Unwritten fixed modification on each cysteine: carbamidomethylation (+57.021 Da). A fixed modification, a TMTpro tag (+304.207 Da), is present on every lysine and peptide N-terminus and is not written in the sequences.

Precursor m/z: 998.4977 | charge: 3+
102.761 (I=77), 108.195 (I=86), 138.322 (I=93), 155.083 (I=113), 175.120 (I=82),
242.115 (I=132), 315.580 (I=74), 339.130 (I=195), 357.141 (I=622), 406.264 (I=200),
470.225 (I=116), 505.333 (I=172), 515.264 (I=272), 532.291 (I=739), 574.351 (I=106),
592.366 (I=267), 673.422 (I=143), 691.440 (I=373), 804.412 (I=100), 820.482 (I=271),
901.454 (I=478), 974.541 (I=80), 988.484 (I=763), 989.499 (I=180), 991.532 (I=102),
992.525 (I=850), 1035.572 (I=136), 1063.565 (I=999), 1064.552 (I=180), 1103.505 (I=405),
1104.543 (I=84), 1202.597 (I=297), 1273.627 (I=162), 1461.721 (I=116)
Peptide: TVSVEGDAPGSDLSTAVDSPGSQPPYR, secure
Modifications: only the fixed ones; Molecular formula: C121[13C]7H202N32[15N]2O48; Calculated mass: 2992.4586 Da; Precursor mass error: +4.2 ppm; Matched intensity: 87%; Bonds covered: 16 of 26; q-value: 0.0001; From protein: IQ motif and Sec7 domain 2 (Iqsec2, A0A9L6KDT1); Location: 297-323; Protein's organism: Mus musculus; Residues whose order the peaks leave open: G6-D7, P9-L13, S14-T15, G21-Q23, P24-Y26
Annotated peaks: 155.083 (PG internal), 175.120 (y1), 242.115 (PGS internal), 357.141 (PGSD internal), 406.264 (b1), 470.225 (PGSDL internal), 505.333 (b2), 515.264 (y4-NH3), 532.291 (y4), 574.351 (b3-H2O), 592.366 (b3), 673.422 (b4-H2O), 691.440 (b4), 804.412 (y7), 820.482 (b5), 901.454 (y8), 988.484 (y9), 992.525 (b7), 1035.572 (a8), 1063.565 (b8), 1103.505 (y10), 1202.597 (y11), 1273.627 (y12), 1461.721 (y14)

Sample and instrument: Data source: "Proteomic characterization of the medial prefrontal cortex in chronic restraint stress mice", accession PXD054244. The sample was obtained from Mus musculus. Medial prefrontal cortex lysed in SDS buffer with protease inhibitors, reduced with DTT, alkylated with iodoacetamide, acetone precipitated, digested, TMT labelled; LC-MS/MS on Orbitrap Fusion Lumos. Sample details: material: medial prefrontal cortex. Protease: trypsin. Note that the instrument was Orbitrap Fusion Lumos.